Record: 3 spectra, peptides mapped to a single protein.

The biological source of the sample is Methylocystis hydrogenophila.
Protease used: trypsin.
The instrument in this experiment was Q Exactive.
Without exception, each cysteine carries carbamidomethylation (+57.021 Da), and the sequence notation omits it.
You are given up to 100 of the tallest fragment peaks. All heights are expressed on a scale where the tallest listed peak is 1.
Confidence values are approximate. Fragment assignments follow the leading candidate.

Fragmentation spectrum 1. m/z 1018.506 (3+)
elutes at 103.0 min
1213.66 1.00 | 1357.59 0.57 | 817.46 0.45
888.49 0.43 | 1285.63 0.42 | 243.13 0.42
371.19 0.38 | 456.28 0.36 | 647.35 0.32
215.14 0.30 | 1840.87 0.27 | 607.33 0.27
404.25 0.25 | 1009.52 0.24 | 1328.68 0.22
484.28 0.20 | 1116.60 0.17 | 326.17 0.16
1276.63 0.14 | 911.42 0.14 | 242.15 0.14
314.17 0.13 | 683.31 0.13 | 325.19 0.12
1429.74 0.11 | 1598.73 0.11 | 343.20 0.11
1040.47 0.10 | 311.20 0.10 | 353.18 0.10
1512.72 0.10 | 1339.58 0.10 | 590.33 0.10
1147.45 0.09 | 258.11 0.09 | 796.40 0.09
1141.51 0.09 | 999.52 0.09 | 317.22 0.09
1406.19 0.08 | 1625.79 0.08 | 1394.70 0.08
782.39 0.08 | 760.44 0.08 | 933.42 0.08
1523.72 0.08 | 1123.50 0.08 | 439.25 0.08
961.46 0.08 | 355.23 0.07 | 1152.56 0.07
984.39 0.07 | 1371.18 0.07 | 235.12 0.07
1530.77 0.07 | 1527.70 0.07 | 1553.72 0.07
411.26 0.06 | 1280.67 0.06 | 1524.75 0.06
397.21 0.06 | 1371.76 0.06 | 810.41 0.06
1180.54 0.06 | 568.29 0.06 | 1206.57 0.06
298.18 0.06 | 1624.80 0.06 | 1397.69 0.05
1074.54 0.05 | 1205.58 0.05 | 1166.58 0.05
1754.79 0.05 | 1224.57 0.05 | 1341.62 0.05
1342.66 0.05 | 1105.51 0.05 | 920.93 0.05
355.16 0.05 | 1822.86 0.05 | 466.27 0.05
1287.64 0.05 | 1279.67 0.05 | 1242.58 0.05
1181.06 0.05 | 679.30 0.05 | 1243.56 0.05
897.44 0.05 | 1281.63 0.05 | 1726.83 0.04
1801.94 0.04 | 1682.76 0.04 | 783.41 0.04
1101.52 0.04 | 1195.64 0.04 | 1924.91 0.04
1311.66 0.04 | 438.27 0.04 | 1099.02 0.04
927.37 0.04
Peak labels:
317.22,y3 +IGK
404.25,y4 +S
590.33,y5 +W
647.35,y6 +G
817.46,y8 +GL
888.49,y9 +A
1116.60,y11 +VE
1213.66,y12 +P
607.33,y12(2+)
1328.68,y13 +D
1429.74,y14 +T
1530.77,y15 +T
1099.02,y21(2+)
1285.63,y24(2+) +PLY
1406.19,y27(2+) +AGL
243.13,b2 +LE
314.17,b3 +A
371.19,b4 +G
484.28,b5 +L
1166.58,b11
1279.67,b12 +L
1394.70,b13 +D
1624.80,b15 +ET
1840.87,b17 +TD
920.93,b17(2+)
999.52,y10-H2O
1195.64,y12-H2O
1311.66,y13-NH3
1276.63,y24-H2O(2+)
1397.69,y27-NH3(2+)
353.18,b4-H2O
466.27,b5-H2O
1822.86,b17-H2O
215.14,a2
343.20,a4
456.28,a5
242.15,AGL internal
258.11,EAG internal
326.17,PVE internal
397.21,PVEA internal
683.31,PLYGHD internal
1280.67,b12 iso1
1625.79,b15 iso1
Best candidate: LEAGLPLYGHDLDETTDPVEAGLGWSIGK
Confidence in the match: secure, 99%
Next best: none close

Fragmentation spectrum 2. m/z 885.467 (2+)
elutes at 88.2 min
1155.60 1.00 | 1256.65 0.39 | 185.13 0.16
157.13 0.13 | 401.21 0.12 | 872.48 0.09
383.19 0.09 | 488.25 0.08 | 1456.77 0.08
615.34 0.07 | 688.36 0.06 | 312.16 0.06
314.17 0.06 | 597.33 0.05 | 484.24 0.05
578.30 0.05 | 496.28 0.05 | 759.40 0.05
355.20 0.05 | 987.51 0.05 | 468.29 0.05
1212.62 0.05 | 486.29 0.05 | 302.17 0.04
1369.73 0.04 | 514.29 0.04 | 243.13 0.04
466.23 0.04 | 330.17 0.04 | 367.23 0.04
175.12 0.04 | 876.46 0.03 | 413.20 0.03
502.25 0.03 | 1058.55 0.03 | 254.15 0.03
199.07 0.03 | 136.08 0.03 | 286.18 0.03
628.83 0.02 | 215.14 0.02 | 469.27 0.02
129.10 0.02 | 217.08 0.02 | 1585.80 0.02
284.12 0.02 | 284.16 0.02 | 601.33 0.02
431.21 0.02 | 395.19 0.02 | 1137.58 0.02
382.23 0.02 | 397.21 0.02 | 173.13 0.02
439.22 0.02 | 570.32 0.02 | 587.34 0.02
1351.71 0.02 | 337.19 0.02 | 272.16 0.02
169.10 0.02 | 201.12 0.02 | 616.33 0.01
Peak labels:
175.12,y1 +R
488.25,y4 +SPE
601.33,y5 +L
688.36,y6 +S
759.40,y7 +A
872.48,y8 +L
987.51,y9 +D
1058.55,y10 +A
1155.60,y11 +P
578.30,y11(2+)
1256.65,y12 +T
628.83,y12(2+)
1456.77,y14 +SL
1585.80,y15 +E
185.13,b2 +AL
314.17,b3 +E
401.21,b4 +S
514.29,b5 +L
615.34,b6 +T
1369.73,b14
383.19,b4-H2O
496.28,b5-H2O
597.33,b6-H2O
1351.71,b14-H2O
157.13,a2
286.18,a3
486.29,a5
587.34,a6
876.46,prec-H2O(2+)
169.10,PA internal
173.13,SL-CO internal
199.07,ES-H2O internal
201.12,SL internal
215.14,LT internal
217.08,ES internal
243.13,LE internal
254.15,LAS-H2O internal
272.16,LAS internal
284.12,PAD internal
284.16,SLT-H2O internal
302.17,SLT internal
312.16,LES-H2O internal
330.17,LES internal
397.21,PADL internal
431.21,ESLT internal
Best candidate: ALESLTPADLASLSPER
Confidence in the match: secure, 99%
Next best: none close

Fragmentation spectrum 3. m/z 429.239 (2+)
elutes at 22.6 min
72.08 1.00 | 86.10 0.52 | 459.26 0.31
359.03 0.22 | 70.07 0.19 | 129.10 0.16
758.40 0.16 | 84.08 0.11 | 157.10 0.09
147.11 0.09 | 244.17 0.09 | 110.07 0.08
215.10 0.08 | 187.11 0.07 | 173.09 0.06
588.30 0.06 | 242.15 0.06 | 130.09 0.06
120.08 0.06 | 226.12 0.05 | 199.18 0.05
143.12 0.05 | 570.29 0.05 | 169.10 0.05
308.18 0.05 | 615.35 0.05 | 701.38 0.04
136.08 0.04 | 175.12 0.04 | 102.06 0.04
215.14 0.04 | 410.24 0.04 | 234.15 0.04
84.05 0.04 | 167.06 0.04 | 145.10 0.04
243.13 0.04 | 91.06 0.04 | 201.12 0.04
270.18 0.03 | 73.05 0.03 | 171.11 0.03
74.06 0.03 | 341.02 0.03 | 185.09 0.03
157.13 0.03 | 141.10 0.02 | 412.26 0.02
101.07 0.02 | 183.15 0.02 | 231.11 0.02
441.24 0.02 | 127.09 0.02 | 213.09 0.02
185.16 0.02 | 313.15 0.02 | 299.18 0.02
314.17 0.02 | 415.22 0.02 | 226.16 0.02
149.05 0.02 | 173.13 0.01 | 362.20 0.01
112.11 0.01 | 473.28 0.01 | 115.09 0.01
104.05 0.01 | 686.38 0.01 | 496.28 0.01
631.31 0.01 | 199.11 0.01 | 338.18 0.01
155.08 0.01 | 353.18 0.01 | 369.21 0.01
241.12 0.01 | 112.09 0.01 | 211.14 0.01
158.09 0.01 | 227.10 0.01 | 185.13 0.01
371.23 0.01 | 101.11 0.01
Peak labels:
147.11,y1 +K
234.15,y2 +S
362.20,y3 +Q
459.26,y4 +P
588.30,y5 +E
701.38,y6 +L
758.40,y7 +G
157.10,b2 +VG
270.18,b3 +L
496.28,b5 +EP
130.09,y1-NH3
441.24,y4-H2O
570.29,y5-H2O
129.10,a2
143.12,GL-CO internal
171.11,GL internal
199.11,EP-CO internal
215.14,LE-CO internal
226.12,PQ internal
227.10,EP internal
243.13,LE internal
313.15,PQS internal
70.07,P immonium
72.08,V immonium
84.05,E-H2O immonium
84.08,K-NH3 immonium
86.10,L/I immonium
101.07,Q immonium
101.11,K immonium
102.06,E immonium
Best candidate: VGLEPQSK
Confidence in the match: secure, 99%
Next best: none close

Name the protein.
aminomethyltransferase (gcvT, A0A3G8M857, Methylocystis rosea).

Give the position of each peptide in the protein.
ALESLTPADLASLSPER (79-95), LEAGLPLYGHDLDETTDPVEAGLGWSIGK (241-269), VGLEPQSK (296-303).

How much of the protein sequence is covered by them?
Covered residues: 54/385 (14%).